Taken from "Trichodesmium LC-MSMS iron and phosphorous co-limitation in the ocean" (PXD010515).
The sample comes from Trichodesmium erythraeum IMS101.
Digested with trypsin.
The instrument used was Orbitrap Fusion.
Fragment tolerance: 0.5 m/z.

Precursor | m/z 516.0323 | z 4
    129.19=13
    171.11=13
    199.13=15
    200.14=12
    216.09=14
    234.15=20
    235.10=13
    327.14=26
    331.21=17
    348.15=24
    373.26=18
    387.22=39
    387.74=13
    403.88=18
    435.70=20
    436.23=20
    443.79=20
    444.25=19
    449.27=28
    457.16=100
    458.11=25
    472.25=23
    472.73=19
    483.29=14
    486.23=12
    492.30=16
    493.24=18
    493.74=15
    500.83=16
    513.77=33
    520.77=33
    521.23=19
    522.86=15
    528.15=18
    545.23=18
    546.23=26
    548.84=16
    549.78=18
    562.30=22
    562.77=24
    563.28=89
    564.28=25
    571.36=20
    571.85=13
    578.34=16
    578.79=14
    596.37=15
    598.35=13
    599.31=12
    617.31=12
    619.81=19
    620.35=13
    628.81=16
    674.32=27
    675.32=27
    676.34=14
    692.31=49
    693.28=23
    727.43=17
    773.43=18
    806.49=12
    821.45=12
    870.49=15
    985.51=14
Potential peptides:
* DPHGIRPLVIGTLENTNSK (near certain)
PTMs: none | Elemental formula: C89H149N27O29 | Error: -0.7 ppm | Matched intensity: 39% | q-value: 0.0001 | Protein: Amidophosphoribosyltransferase (purF, Q10YB6) | Taxon: Trichodesmium erythraeum | Observed mass: 2060.100 Da
Fragment assignments: 216.09 [y2-H2O] | 234.15 [y2] | 331.21 [y3-NH3] | 348.15 [y3] | 387.22 [b7(2+)] | 443.79 [b8(2+)] | 449.27 [y4] | 492.30 [a5] | 493.24 [b9(2+)] | 545.23 [y5-H2O] | 546.23 [y5-NH3] | 549.78 [b10(2+)] | 563.28 [y5] | 564.28 [y5 M+1] | 578.34 [b11(2+)] | 628.81 [b12(2+)] | 674.32 [y6-H2O] | 692.31 [y6] | 693.28 [y6 M+1] | 773.43 [b7] | 985.51 [b9]